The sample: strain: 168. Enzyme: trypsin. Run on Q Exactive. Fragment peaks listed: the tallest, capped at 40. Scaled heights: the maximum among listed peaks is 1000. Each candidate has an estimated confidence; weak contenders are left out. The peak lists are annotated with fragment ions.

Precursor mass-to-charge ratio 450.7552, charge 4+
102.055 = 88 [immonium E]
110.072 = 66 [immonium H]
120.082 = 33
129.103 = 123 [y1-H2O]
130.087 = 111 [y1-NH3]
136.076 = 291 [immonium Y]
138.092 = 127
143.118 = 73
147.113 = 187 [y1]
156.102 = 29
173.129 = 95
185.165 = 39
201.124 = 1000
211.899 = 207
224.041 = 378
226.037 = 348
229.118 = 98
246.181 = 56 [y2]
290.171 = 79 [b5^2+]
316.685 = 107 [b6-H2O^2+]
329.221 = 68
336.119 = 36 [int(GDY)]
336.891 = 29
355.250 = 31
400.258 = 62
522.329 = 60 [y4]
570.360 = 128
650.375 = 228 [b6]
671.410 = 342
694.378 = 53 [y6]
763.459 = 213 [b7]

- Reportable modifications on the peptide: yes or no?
  The answer is no.

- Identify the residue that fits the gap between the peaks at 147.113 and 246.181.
  They sit 99.068 apart, and that matches valine (V) (residue mass 99.068).

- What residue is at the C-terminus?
  The residue is lysine (K).

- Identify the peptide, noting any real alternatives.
  RVVHSALLETGDYLVK
Chance of being right: 0.99

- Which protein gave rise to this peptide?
  Mannitol-1-phosphate 5-dehydrogenase (mtlD, P42957), residues 243 to 258.

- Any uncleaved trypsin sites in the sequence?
  The number of missed sites is 1: after R1.